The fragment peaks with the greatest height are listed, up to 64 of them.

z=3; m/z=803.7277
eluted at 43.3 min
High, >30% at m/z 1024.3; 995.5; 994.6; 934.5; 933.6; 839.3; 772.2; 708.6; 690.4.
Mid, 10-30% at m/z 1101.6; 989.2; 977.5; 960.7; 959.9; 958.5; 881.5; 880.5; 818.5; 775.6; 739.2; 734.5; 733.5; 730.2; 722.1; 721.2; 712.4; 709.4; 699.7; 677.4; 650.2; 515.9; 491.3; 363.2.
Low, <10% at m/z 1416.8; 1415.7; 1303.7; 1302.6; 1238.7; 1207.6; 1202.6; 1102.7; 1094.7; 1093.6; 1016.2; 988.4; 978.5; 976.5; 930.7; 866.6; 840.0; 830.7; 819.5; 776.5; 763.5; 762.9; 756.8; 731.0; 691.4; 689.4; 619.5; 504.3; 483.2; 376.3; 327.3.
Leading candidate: (itraq8)-AQENADPATNVNFNQGASTR
Match probability: 99%
Molecular formula: C92[13C]7H157N32[15N]O37
Calculated monoisotopic mass: 2408.1623 Da
Explained intensity: 64%
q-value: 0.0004
Observed mass: 2408.161 Da
Order not fixed by the main ion series: E3-A5, S18-R20
Peak annotations: 708.6 = b11^2; 933.6 = b6; 994.6 = y9; 839.3 = b13^2; 995.5 = y9+i; 1024.3 = b17^2; 934.5 = b6+i; 690.4 = y13^2; 733.5 = y7; 739.2 = y14^2; 880.5 = y8; 959.9 = b15^2; 491.3 = y5; 363.2 = y3; 818.5 = b5; 1101.6 = b8; 515.9 = b7^2; 977.5 = y9-17; 881.5 = y8+i; 734.5 = y7+i; 1102.7 = b8+i; 619.5 = y6; 1202.6 = b9; 1093.6 = y10; 1416.8 = b11+i; 988.4 = b16^2; 504.3 = b2; 1415.7 = b11; 978.5 = y9-17+i; 1207.6 = y11; 376.3 = b1; 819.5 = b5+i; 976.5 = y9-18

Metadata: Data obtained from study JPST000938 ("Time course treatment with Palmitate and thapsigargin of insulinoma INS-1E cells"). Species: Rattus rattus. Recorded for this sample: material: INS-1E insulinoma cells; strain: INS-1E. The proteins were cleaved with trypsin. Acquisition details: instrument LTQ Orbitrap Velos, fragmentation CID. Fragment tolerance: 0.5 m/z.